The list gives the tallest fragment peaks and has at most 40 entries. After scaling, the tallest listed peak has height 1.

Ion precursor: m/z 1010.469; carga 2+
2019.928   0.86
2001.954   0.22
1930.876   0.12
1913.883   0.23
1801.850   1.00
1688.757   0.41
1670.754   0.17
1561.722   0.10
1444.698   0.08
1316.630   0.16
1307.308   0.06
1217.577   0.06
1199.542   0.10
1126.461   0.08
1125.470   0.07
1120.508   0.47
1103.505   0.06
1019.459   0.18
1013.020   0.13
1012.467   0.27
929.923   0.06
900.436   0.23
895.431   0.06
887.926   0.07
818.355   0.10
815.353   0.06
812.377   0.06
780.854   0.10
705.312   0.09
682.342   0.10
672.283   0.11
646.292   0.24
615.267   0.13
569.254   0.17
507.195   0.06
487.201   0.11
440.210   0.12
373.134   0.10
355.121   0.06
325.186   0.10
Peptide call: APHPDQPEFTPVQDELEA 99%
PTMs: none | Elemental formula: C89H130N22O32 | Share of listed intensity explained: 69% | Cleavages seen: 9 of 17 | From protein: Collagen alpha-1(XIV) chain (COL14A1, Q05707) | Position in protein: 1771-1788 | Taxon: Homo sapiens | Order not fixed by the main ion series: A1-Q6, P7-F9, D14-E15
Peak identities: y8 900.436; b6 646.292; b9 1019.459; b10 1120.508; b11 1217.577; b12 1316.630; b13 1444.698; b15 1688.757; b16 1801.850; b17 1930.876; b11-H2O 1199.542; b15-H2O 1670.754; b17-NH3 1913.883; prec 2019.928; internal PVQ 325.186; internal QDE 373.134; internal PVQDE 569.254; internal PVQDEL 682.342

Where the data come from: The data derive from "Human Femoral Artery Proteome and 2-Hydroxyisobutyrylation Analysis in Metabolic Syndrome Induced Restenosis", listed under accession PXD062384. Sample source (organism): Homo sapiens. The proteins had been digested by trypsin. Measured on timsTOF Pro. Processing: isotope clusters collapsed and converted to charge 1; other peaks left as measured.